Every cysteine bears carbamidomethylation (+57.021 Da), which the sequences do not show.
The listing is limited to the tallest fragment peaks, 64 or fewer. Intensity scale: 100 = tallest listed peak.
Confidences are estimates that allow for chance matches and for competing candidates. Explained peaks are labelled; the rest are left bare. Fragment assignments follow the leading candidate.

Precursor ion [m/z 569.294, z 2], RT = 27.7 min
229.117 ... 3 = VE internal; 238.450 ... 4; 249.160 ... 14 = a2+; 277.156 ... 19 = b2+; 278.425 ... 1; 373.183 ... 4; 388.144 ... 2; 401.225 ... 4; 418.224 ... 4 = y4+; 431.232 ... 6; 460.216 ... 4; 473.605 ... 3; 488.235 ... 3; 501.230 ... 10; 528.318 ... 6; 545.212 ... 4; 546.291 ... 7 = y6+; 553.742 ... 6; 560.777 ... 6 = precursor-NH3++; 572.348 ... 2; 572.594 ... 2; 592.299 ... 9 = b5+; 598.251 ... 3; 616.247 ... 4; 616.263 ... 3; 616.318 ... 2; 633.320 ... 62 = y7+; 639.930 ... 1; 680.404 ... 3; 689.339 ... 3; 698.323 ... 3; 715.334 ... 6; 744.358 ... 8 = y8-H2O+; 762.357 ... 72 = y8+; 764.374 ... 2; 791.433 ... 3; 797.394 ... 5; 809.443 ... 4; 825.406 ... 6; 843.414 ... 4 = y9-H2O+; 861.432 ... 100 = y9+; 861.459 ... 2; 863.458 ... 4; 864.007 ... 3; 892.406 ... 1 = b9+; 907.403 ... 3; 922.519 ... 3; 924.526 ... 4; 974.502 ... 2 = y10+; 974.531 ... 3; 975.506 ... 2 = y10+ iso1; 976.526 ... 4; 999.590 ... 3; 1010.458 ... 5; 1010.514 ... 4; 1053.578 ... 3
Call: YLVESGADGVK - 99%
Modified residues: none
Bonds covered: 7 of 10
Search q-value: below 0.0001
From protein: Inosine-5'-monophosphate dehydrogenase (guaB, A0A1M7C5P0)
Observed mass: 1136.573 Da

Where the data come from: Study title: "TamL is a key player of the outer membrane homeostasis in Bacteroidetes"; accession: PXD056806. Organism: Flavobacterium johnsoniae. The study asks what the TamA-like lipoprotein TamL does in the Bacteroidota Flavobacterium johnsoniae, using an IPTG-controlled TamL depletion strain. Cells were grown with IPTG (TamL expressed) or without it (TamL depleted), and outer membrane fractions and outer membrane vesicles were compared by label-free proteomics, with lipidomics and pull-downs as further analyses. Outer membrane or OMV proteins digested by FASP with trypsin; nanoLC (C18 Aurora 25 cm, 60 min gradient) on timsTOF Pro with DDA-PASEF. Experimental condition: medium: CYE medium. Enzymatic digestion was performed using trypsin. Instrument: timsTOF Pro.